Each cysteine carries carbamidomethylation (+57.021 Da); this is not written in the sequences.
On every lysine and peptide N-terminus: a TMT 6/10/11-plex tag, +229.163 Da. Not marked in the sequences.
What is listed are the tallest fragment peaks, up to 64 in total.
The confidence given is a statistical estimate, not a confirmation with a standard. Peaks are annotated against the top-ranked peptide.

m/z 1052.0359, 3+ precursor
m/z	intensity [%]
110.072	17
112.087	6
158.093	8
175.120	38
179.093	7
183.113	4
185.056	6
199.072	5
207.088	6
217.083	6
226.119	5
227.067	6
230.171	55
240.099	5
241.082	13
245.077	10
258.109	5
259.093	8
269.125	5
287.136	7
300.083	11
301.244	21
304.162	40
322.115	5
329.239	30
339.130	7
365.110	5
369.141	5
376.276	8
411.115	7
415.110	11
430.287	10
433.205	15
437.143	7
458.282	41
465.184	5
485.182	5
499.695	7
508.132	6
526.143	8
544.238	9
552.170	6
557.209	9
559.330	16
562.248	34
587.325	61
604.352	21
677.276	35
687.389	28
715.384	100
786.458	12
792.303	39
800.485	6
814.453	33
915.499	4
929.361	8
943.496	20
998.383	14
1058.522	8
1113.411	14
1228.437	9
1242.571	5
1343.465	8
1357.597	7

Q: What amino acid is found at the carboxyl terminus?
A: Arginine, R.

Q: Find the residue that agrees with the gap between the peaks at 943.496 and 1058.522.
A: Gap: 115.026 | Match: aspartate (D) | Residue mass: 115.027

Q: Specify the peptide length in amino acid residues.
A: Residue count: 23.

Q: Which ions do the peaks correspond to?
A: {"immonium H": 110.072, "immonium R-NH3": 112.087, "y1-NH3": 158.093, "y1": 175.120, "int. ED-CO": 217.083, "int. ED-H2O": 227.067, "intact tag": 230.171, "int. EQ-H2O": 240.099, "int. EE-H2O": 241.082, "int. ED": 245.077, "int. EQ": 258.109, "int. EE": 259.093, "y2-NH3": 287.136, "a1": 301.244, "y2": 304.162, "b1": 329.239, "a2": 430.287, "y3": 433.205, "b2": 458.282, "y7 2+": 465.184, "y8-H3PO4 2+": 499.695, "y4-H2O": 544.238, "y9-H3PO4 2+": 557.209, "a3": 559.330, "y4": 562.248, "b3": 587.325, "y5": 677.276, "a4": 687.389, "b4": 715.384, "a5": 786.458, "y6": 792.303, "b5": 814.453, "a6": 915.499, "y7": 929.361, "b6": 943.496, "y8-H3PO4": 998.383, "b7": 1058.522, "y9-H3PO4": 1113.411, "y10-H3PO4": 1228.437, "b9-H3PO4": 1242.571, "y11-H3PO4": 1343.465, "b10-H3PO4": 1357.597}

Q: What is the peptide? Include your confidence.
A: VEEQVEDS[Phospho]DDEEDDDS[Phospho]HDDEEER - 99%

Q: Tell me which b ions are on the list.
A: b1, b2, b3, b4, b5, b6 and b7.

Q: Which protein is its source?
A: RNA-binding protein 28 (Rbm28, Q8CGC6), residues 224 to 246.

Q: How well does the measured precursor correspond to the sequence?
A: The m/z should be 1052.0346 in theory, so the error is +1.2 ppm.

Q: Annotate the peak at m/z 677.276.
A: The peak at m/z 677.276 is assigned to y5, which represents the last 5 residues (DEEER), charge 1+.